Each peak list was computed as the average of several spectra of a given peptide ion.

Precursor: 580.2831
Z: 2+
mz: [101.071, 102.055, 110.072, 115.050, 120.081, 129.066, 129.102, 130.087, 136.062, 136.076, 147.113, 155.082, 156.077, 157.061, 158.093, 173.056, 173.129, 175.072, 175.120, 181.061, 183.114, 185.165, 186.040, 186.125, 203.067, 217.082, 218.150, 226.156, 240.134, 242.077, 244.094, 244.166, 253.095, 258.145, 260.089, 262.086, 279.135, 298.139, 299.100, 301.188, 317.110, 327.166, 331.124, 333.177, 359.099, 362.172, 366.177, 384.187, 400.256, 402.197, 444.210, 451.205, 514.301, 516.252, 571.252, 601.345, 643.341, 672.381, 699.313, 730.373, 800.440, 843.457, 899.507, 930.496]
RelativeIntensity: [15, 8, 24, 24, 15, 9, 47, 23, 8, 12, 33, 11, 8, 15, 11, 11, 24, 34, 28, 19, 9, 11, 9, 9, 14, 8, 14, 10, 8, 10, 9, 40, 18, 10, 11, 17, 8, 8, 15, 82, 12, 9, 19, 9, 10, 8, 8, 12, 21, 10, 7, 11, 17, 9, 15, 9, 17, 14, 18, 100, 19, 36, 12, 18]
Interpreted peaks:
147.113 → y(1)
244.166 → y(2)
301.188 → y(3)
400.256 → y(4)
514.301 → y(5)
643.341 → y(6)
730.373 → y(7)
843.457 → y(8)
930.496 → y(9)
115.050 → b(2)
317.110 → b(4)
129.102 → y(1)-H2O
130.087 → y(1)-NH3
226.156 → y(2)-H2O
299.100 → b(4)-H2O
242.077 → GN[Deamidated]S-H2O internal
260.089 → GN[Deamidated]S internal
331.124 → SEN internal
444.210 → ISEN internal
102.055 → imm E
Rank 1: GGN[Deamidated]SISENVGPK
Assignment confidence: 99%
Formula: C47H78N14O20
Monoisotopic mass: 1158.5517 Da
Intensity explained: 49%
Cleavages seen: 10 of 11
Protein's organism: Escherichia coli
Order not shown by the fragments: none

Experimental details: Species of origin: Escherichia coli. These are HCD spectra.